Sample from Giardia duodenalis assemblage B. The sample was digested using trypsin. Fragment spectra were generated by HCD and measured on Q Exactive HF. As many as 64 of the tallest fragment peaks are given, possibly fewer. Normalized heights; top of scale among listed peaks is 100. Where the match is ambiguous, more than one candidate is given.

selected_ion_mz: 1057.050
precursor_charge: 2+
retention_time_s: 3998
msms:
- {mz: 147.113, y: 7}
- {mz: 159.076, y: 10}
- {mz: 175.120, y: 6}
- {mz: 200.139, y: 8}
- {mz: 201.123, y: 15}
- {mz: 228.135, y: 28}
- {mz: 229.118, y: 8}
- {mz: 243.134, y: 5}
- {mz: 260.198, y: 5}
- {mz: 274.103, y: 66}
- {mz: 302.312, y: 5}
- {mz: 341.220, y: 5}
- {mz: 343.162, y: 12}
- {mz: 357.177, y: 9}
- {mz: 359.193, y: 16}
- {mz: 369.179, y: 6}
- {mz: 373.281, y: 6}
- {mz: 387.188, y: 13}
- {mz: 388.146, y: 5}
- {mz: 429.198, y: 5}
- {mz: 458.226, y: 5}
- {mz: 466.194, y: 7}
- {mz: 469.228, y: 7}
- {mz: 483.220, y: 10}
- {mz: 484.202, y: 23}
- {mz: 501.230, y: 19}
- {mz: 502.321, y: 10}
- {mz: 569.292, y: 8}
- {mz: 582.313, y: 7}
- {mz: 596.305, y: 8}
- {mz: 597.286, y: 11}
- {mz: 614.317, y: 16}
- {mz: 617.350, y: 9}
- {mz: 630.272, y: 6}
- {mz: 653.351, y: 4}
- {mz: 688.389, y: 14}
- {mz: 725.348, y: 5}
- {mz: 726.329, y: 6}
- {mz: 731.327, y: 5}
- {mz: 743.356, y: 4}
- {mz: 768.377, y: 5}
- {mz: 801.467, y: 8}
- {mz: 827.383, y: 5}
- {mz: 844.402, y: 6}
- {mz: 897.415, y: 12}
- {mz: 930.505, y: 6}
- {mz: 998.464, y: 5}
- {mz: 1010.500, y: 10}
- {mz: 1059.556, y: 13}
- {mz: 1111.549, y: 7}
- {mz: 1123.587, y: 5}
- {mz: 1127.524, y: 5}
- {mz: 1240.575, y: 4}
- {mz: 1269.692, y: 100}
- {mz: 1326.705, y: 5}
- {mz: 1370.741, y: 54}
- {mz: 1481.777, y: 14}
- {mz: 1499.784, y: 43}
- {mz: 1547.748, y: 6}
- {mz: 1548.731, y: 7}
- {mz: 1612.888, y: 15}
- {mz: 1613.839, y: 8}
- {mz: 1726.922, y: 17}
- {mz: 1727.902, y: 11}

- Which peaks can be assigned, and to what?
  147.113 = y1+ +K; 260.198 = y2+ +I; 373.281 = y3+ +I; 502.321 = y4+ +E; 617.350 = y5+ +D; 688.389 = y6+ +A; 801.467 = y7+ +I; 1059.556 = y9+ +EE; 1269.692 = y11+ +PI; 1370.741 = y12+ +T; 1499.784 = y13+ +E; 1726.922 = y15+ +NL; 159.076 = b2+ +SA; 274.103 = b3+ +D; 387.188 = b4+ +I; 501.230 = b5+ +N; 614.317 = b6+ +L; 743.356 = b7+ +E; 844.402 = b8+ +T; 1481.777 = y13-H2O+; 369.179 = b4-H2O+; 483.220 = b5-H2O+; 484.202 = b5-NH3+; 596.305 = b6-H2O+; 597.286 = b6-NH3+; 725.348 = b7-H2O+; 726.329 = b7-NH3+; 827.383 = b8-NH3+; 359.193 = a4+; 200.139 = internal-IN-CO; 201.123 = internal-DI-CO; 228.135 = internal-IN; 229.118 = internal-DI; 243.134 = internal-LE; 341.220 = internal-INL; 343.162 = internal-DIN; 357.177 = internal-NLE; 429.198 = internal-EIAD; 458.226 = internal-NLET; 469.228 = internal-PIEE; 582.313 = internal-PIEEI; 653.351 = internal-PIEEIA

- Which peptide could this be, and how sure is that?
    SADINLETPIEEIADEIIK: 99%

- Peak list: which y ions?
  y1, y2, y3, y4, y5, y6, y7, y9, y11, y12, y13 and y15.

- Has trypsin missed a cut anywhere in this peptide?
  No missed cleavages.

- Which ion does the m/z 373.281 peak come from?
  It is y3+ at m/z 373.281: the last 3 residues (IIK), charge 1+.

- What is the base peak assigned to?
  The ion observed at m/z 1269.692 is y11+. It represents the last 11 residues (PIEEIADEIIK), charge 1+.